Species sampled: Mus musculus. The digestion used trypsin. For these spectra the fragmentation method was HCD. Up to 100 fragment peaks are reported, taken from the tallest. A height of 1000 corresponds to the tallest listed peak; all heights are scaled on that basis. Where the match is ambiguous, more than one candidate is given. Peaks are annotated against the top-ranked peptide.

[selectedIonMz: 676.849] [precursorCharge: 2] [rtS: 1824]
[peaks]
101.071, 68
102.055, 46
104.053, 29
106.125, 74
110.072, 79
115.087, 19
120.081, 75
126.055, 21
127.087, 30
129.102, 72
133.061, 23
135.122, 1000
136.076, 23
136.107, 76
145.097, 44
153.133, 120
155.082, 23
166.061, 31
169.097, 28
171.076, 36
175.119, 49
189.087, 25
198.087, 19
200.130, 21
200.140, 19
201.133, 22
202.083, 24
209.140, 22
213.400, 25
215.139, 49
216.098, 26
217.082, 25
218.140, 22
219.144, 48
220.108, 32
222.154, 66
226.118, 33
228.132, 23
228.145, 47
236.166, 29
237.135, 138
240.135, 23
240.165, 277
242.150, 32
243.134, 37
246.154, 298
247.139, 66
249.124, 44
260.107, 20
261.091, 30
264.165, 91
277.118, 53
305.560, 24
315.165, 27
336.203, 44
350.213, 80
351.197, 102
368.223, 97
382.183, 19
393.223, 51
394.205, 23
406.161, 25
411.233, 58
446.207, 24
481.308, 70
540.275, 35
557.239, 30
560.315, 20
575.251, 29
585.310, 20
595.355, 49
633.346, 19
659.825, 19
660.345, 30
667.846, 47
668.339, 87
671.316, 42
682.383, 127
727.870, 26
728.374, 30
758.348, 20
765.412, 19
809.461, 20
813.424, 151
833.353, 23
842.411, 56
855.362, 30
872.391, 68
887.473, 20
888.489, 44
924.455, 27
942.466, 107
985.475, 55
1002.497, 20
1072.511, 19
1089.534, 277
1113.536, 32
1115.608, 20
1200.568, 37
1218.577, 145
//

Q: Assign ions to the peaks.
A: Imm-Q = 101.071, Imm-E = 102.055, Imm-M = 104.053, Imm-F = 120.081, y1-18 = 135.122, y1-17 = 136.107, y1 = 153.133, internal QS-18 = 198.087, internal NL-28 = 200.140, internal SN = 202.083, internal QS = 216.098, y2-18 = 222.154, internal NL = 228.132, y2 = 240.165, internal LQ = 242.150, b2-18 = 246.154, b2-17 = 247.139, internal EF-28 = 249.124, internal EM = 261.091, b2 = 264.165, internal EF = 277.118, internal SNL = 315.165, y3-18 = 350.213, y3-17 = 351.197, y3 = 368.223, b3-18 = 393.223, b3-17 = 394.205, internal EFE = 406.161, b3 = 411.233, internal MSNL = 446.207, y4 = 481.308, b4 = 540.275, y5 = 595.355, parent-18^2+ = 667.846, parent-17^2+ = 668.339, b5 = 671.316, y6 = 682.383, b6 = 758.348, y7 = 813.424, b7-17 = 855.362, b7 = 872.391, y8-18 = 924.455, y8 = 942.466, b8 = 985.475, y9-17 = 1072.511, y9 = 1089.534, b9 = 1113.536, b10 = 1200.568, y10 = 1218.577

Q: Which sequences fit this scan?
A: K(+6)EFEMSNLQSK(+6)
Assignment confidence: 0.99
Also possible: none

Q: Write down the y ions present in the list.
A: y1, y2, y3, y4, y5, y6, y7, y8, y9 and y10.

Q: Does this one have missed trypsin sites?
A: Zero missed sites.

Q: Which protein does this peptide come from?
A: Myosin-2 (Myh2, G3UW82), residues 1090 to 1100; it is shared, with other genes numbering 2.

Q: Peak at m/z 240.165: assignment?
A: mz=240.165; ion=y2; description=the last 2 residues (SK), charge 1+